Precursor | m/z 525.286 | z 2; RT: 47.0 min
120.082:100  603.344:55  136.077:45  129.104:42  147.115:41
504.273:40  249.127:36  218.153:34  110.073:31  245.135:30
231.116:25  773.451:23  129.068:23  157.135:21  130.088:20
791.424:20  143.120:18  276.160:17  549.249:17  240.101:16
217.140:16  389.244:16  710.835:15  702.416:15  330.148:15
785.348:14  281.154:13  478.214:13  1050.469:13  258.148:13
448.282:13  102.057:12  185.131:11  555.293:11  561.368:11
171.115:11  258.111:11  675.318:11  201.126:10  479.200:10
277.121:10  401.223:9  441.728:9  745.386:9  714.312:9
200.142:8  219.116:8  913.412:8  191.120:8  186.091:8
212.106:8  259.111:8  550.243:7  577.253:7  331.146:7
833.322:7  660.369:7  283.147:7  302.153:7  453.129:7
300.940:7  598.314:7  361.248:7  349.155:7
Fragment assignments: 147.115 -> y1+, 276.160 -> y2+, 389.244 -> y3+, 504.273 -> y4+, 603.344 -> y5+, 702.416 -> y6+, 773.451 -> y7+, 277.121 -> b2+, 129.104 -> y1-H2O+, 130.088 -> y1-NH3+, 258.148 -> y2-H2O+, 259.111 -> b2-H2O+, 330.148 -> b3-H2O+, 102.057 -> a1+, 249.127 -> a2+, 120.082 -> F immonium
First choice: EFAVVN[Deamidated]LEK [99%]
Molecular formula: C48H76N10O16
Share of listed intensity explained: 42%
Bond coverage: 7 of 8
Protein: Large ribosomal subunit protein uL15 (rplO, A0AB35G061)
Protein positions: 71-79

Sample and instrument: Experimental condition: material: bacterial cells; medium: meat simulation medium; time: exponential growth phase. Digested with trypsin. MS/MS on Q Exactive HF-X, fragmentation by HCD.